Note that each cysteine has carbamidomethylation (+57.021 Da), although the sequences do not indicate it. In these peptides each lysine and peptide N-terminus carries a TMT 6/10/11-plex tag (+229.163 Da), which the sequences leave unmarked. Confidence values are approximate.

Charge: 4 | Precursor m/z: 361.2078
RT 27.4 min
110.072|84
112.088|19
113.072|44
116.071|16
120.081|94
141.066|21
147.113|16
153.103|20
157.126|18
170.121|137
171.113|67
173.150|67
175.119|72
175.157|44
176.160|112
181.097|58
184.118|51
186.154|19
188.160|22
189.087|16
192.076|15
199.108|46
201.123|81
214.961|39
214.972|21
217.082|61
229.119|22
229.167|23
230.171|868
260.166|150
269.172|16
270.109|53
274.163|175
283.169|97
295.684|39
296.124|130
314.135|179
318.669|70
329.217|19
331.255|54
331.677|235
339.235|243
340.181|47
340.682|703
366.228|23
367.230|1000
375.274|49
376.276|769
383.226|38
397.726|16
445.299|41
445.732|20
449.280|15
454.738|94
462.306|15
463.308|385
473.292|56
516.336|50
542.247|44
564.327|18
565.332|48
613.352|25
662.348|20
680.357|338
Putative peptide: HPTDLDASK
Est. probability: 0.99
Also possible: none close
Mods: only the fixed ones
Molecular formula: C57[13C]8H106N14[15N]2O20
Calculated monoisotopic mass: 1440.7978 Da
Precursor error: +2.9 ppm
Intensity explained: 80%
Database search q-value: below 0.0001
Source protein: Creatine kinase S-type, mitochondrial (Ckmt2, Q6P8J7)
Order not shown by the fragments: P2-T3, L5-D6
Ions assigned:
110.07 → immonium H
171.11 → PT-CO internal
181.10 → PT-H2O internal
184.12 → b(1)++
189.09 → TD-CO internal
199.11 → PT internal
201.12 → DL-CO internal
217.08 → TD internal
229.12 → DL internal
230.17 → intact tag
274.16 → b(3)-H2O++
283.17 → b(3)++
296.12 → PTD-H2O internal
314.14 → PTD internal
331.68 → b(4)-H2O++
339.24 → a(1)
340.68 → b(4)++
367.23 → b(1)
376.28 → y(1)
445.30 → y(2)-H2O
445.73 → b(6)-H2O++
454.74 → b(6)++
463.31 → y(2)
516.34 → y(3)-H2O
542.25 → PTDLD internal
565.33 → b(3)
662.35 → b(4)-H2O
680.36 → b(4)

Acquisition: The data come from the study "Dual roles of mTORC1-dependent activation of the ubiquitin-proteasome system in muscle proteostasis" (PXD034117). The sample was taken from Mus musculus. The sample: material: skeletal muscle. For digestion, trypsin was used. What were the spectra measured on? Q Exactive HF.